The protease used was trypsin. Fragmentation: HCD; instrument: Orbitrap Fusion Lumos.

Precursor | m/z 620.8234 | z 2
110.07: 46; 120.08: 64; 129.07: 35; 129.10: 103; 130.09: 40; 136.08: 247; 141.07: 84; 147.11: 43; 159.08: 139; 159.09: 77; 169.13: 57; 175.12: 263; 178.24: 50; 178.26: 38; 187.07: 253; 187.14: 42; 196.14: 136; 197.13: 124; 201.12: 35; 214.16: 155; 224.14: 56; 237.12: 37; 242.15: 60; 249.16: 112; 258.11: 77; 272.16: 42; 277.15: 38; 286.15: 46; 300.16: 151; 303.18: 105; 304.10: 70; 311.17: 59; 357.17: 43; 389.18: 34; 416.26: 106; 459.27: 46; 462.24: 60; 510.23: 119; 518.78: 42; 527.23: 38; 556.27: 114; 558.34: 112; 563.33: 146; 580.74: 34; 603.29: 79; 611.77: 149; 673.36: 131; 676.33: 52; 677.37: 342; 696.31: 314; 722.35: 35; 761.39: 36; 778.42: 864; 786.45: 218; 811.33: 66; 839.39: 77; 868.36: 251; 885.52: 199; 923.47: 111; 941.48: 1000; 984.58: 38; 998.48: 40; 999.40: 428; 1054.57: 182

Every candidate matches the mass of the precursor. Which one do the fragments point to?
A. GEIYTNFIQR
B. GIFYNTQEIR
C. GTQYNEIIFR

Choose A, GEIYTNFIQR.

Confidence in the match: firm
Fragment matches: y1 at 175.12; y2 at 303.18; y3 at 416.26; y4 at 563.33; y5 at 677.37; y6 at 778.42; y7 at 941.48; y8 at 1054.57; b2 at 187.07; b3 at 300.16; y2-NH3 at 286.15; y6-NH3 at 761.39; y7-H2O at 923.47; y7-H2O++ at 462.24; y8-H2O++ at 518.78; a2 at 159.08; a3 at 272.16; int(IY-CO) at 249.16; int(IY) at 277.15; imm F at 120.08; imm Y at 136.08
Likely co-fragmented peptide: QIMGDWGYDR (2+), giving b2 at 242.15; y4 at 510.23; y5 at 696.31; y6 at 811.33; y7 at 868.36; y8 at 999.40